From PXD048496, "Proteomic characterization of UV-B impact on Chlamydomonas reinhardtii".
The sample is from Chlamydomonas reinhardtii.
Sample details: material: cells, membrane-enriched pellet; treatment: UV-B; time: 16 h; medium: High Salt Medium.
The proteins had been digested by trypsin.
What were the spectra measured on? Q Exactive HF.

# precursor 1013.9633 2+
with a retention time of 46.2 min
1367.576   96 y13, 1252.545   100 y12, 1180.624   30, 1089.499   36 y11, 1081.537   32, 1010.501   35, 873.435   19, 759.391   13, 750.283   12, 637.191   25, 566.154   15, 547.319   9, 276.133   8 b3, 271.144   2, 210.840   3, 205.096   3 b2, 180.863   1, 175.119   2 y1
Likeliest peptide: GFAVADVDYGGSTGYGTAYR
Estimated confidence: 90%
Modifications: none
Calculated mass: 2025.9068 Da
Matched intensity: 56%
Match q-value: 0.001
From protein: Peptidase S9 prolyl oligopeptidase catalytic domain-containing protein (CHLRE_10g423300v5, A0A2K3D9C0)
Position in protein: 566-585
Residues the ladder does not order: G1-F2, V4-V7, G10-Y19